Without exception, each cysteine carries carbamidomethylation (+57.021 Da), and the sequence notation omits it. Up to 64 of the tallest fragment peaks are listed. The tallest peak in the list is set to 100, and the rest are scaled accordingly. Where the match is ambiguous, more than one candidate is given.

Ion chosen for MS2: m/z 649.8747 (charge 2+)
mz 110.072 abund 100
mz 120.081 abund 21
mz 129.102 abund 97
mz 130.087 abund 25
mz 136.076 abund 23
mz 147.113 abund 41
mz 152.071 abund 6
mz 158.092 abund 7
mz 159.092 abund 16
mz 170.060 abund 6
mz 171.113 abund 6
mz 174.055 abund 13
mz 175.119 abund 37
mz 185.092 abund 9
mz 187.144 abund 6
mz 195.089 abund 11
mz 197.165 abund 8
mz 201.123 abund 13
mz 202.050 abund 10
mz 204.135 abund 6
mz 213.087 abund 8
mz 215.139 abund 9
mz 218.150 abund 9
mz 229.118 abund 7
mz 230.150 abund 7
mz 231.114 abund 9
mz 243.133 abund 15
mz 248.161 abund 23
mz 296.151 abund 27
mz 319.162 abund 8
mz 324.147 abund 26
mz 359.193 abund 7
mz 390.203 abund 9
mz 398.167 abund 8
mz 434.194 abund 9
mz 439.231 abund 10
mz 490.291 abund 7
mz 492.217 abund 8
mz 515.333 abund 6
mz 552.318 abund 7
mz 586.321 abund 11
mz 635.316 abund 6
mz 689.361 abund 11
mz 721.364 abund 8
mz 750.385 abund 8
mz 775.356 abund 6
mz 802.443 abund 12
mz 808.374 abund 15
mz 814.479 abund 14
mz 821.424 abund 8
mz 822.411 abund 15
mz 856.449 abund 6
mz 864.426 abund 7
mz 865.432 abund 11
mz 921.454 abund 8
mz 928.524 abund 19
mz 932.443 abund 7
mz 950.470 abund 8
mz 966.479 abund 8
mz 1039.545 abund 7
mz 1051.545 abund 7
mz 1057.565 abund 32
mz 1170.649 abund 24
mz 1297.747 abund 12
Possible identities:
1) KLENGLELVQR - confident, 99%
Modifications: none
Elemental formula: C56H99N17O18
Calculated mass: 1297.7354 Da
Precursor mass error: -0.4 ppm
Matched intensity: 15%
Backbone bonds with an ion: 6 of 10
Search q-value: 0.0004
From protein: Protein detached (LOC118277991, A0A9R0E073)
Position in protein: 970-980
Protein's organism: Spodoptera frugiperda
Annotated peaks: [(175.119, "y1"), (515.333, "y4"), (814.479, "y7"), (928.524, "y8"), (1057.565, "y9"), (1170.649, "y10"), (158.092, "y1-NH3"), (1039.545, "y9-H2O")]

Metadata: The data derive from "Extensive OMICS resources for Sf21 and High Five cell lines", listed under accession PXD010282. Species listed for the study: Spodoptera frugiperda and Trichoplusia ni. Sample details: strain: Sf21; material: cells; extract: tryptic peptides, high pH reversed-phase prefractionated; method: MaxQuant Andromeda peak list, HCD FTMS. Digestion protease: trypsin. Multiply charged fragments may be listed at their singly charged m/z, since the data were charge-deconvoluted.